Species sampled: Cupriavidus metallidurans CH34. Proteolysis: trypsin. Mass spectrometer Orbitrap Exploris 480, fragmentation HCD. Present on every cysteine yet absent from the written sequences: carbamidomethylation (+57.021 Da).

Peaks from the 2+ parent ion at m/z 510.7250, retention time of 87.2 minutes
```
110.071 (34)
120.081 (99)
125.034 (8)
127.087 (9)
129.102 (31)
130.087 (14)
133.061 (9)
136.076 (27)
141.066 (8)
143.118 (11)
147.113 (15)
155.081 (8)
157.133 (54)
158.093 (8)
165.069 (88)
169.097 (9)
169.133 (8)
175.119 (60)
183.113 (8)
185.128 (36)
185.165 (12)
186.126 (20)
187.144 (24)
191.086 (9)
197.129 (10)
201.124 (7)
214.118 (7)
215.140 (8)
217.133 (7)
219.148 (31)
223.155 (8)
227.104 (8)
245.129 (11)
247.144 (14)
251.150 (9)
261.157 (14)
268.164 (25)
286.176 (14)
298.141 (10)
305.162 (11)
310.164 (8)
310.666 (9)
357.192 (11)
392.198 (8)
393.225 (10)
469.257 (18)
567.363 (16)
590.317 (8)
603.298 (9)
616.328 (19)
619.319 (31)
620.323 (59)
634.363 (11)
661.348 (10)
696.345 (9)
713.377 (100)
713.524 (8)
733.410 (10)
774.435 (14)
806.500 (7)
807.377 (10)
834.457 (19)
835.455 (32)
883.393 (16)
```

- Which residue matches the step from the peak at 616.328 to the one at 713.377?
  The gap comes to 97.049. The residue that fits is proline (P), residue mass 97.053.

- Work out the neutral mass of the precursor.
  1019.435 Da, obtained as 2 × (m/z − 1.00728).

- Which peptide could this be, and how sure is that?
  M(+15.99)CPFFFR
Confidence: 0.99

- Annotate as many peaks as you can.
  713.377 = y5, 120.081 = immonium F, 175.119 = y1, 616.328 = y4, 469.257 = y3, 357.192 = y5++, 305.162 = y2-NH3, 696.345 = y5-NH3, 392.198 = int. PFF, 158.093 = y1-NH3

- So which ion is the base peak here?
  Ion y5 is the peak at m/z 713.377: the last 5 residues (PFFFR), charge 1+.

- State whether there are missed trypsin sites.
  Missed sites: 0.

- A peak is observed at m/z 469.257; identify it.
  Peak at m/z 469.257, assigned y3: the last 3 residues (FFR), charge 1+.